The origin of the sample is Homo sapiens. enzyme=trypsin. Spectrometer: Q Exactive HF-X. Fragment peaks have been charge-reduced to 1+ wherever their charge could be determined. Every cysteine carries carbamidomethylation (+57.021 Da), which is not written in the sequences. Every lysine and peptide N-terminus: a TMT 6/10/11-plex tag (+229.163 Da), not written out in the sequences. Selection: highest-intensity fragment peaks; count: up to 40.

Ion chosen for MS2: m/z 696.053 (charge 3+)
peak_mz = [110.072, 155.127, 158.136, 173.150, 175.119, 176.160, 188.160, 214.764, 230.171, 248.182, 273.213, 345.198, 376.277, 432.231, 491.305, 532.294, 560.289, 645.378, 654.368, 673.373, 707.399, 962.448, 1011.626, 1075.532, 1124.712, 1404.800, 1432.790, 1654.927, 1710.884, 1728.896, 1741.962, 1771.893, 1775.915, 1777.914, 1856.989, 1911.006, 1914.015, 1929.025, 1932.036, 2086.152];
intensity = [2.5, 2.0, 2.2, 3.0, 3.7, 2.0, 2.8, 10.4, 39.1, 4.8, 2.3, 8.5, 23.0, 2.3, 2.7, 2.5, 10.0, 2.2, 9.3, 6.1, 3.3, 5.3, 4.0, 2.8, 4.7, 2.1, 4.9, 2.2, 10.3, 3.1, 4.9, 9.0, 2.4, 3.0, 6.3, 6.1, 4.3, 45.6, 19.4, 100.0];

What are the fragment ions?
m/z 230.171: cleaved tag
m/z 345.198: b1
m/z 376.277: y1
m/z 432.231: b2
m/z 491.305: y2
m/z 532.294: a3
m/z 560.289: b3
m/z 645.378: a4
m/z 654.368: y3
m/z 673.373: b4
m/z 707.399: y7(2+)
m/z 962.448: b6
m/z 1011.626: y4
m/z 1075.532: b7
m/z 1124.712: y5
m/z 1404.800: a8
m/z 1432.790: b8
m/z 1654.927: y9
m/z 1710.884: b10
m/z 1741.962: y10
m/z 2086.152: prec

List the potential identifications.
DSQICELKYDK
Confidence in the match: 99%

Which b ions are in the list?
b1, b2, b3, b4, b6, b7, b8 and b10.

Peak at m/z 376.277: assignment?
That's y1 at m/z 376.277, in other words the last residue (K), charge 1+.